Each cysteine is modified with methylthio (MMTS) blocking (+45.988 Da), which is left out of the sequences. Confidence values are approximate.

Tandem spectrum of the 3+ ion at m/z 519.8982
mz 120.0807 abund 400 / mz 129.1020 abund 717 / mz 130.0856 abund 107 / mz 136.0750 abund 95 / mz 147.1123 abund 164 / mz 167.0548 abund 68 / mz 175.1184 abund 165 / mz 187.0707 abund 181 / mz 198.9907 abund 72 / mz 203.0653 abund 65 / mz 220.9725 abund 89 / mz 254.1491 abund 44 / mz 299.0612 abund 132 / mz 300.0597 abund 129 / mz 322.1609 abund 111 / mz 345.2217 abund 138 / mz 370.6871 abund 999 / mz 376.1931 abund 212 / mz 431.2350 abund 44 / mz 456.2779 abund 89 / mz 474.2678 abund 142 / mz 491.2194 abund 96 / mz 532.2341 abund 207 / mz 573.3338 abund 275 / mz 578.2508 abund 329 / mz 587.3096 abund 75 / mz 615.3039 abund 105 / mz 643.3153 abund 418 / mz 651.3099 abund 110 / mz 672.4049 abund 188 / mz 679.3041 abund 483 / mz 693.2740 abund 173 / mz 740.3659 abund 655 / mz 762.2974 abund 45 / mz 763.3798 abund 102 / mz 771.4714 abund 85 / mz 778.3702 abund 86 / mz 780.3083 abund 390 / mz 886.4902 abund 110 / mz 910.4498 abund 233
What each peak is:
ion	m/z
y1 +R	175.12
y3 +SN	376.19
y4 +D	491.22
y5 +S	578.25
y6 +D	693.27
y7 +S	780.31
b4	532.23
b5 +F	679.30
b6 +V	778.37
y7-H2O	762.30
b5-CH4SO	615.30
a5	651.31
immonium F	120.08
Candidate peptides:
#1 M(ox)RPMFVSDSDSNR 65%
#2 MRPM(ox)FVSDSDSNR 35%
Positional isomers that this scan does not fully resolve.
Protein match: Mannosyl phosphorylinositol ceramide synthase regulatory protein CSG2 (CSG2, P35206)

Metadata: The sample was taken from Saccharomyces cerevisiae. The sample: material: whole cell lysate, affinity pulldown eluate; medium: YPD; time: mid-exponential phase. Protein cleavage by trypsin. Acquisition was done on Q Exactive.